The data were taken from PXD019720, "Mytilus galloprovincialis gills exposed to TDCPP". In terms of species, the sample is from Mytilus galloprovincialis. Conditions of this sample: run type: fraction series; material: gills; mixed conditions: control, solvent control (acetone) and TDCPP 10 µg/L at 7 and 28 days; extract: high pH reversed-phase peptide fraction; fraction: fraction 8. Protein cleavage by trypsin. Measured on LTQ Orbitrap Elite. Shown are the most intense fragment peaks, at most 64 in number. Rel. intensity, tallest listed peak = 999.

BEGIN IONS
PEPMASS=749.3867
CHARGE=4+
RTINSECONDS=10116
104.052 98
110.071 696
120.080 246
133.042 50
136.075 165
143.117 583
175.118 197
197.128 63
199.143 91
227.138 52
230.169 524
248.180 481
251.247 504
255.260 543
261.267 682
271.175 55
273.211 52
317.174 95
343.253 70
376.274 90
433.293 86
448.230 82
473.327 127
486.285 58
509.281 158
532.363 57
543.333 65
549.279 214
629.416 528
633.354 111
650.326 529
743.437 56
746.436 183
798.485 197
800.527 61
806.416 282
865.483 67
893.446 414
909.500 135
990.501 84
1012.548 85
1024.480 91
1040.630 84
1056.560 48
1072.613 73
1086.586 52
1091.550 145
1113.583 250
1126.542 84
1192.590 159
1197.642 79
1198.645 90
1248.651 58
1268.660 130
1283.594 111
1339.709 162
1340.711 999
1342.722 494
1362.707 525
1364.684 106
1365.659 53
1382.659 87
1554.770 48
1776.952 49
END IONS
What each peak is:
mz,ion
175.118,y1 +R
448.230,y3 +C(cam)L
549.279,y4 +T
650.326,y5 +T
806.416,y7 +GV
893.446,y8 +S
1024.480,y9 +M
1283.594,y12 +SAT
1382.659,y13 +V
1126.542,y20++
343.253,b1 +(tmt)-L
743.437,b5
271.175,y2-NH3
1365.659,y13-NH3
104.052,immonium M
110.071,immonium H
133.042,immonium C(cam)
136.075,immonium Y
230.169,tag ion
Leading candidate: (tmt)-LTTPTYGDLNH(cam)LVSATMSGVTTC(cam)LR (0.55); (tmt)-LTTPTYGD(cam)LNHLVSATMSGVTTC(cam)LR (0.15)
The fragments leave the site open.
Measured neutral mass: 2993.518 Da